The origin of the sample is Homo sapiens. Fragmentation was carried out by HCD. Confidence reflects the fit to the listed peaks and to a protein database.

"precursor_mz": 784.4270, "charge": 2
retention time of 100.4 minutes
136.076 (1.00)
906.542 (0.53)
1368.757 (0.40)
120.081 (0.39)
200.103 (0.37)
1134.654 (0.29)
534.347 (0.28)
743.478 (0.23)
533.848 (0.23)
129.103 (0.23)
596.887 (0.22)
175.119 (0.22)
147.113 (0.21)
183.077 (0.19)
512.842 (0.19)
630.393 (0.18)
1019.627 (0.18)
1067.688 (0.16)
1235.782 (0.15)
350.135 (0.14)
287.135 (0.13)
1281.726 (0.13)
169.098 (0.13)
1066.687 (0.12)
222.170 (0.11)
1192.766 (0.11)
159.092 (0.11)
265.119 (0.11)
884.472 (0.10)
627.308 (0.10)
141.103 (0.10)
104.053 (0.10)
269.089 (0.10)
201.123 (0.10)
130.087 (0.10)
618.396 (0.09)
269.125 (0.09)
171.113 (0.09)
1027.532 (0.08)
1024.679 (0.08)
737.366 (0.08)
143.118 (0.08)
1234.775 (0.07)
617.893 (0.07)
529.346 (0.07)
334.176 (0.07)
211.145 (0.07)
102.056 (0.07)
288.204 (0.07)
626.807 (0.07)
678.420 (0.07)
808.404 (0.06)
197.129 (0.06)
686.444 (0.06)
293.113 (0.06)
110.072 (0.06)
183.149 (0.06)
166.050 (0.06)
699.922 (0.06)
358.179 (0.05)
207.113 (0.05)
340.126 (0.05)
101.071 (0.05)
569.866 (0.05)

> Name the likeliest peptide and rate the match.
AQSFDIYLTQILR [confident, 99%]

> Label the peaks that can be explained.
{"101.071": "immonium Q", "120.081": "immonium F", "136.076": "immonium Y", "175.119": "y1", "183.077": "b2-NH3", "200.103": "b2", "269.125": "b3-H2O", "287.135": "b3", "288.204": "y2", "350.135": "internal-SFD", "529.346": "y4", "630.393": "y5", "743.478": "y6", "906.542": "y7", "1019.627": "y8", "1134.654": "y9", "1281.726": "y10", "1368.757": "y11"}

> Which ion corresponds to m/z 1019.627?
m/z 1019.627 = y8; the last 8 residues (IYLTQILR), charge 1+.

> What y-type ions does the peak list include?
y1, y2, y4, y5, y6, y7, y8, y9, y10 and y11.

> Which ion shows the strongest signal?
mz=136.076; ion=immonium Y; description=the immonium ion of tyrosine

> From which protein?
Nipped-B-like protein (NIPBL, Q6KC79), residues 1767 to 1779.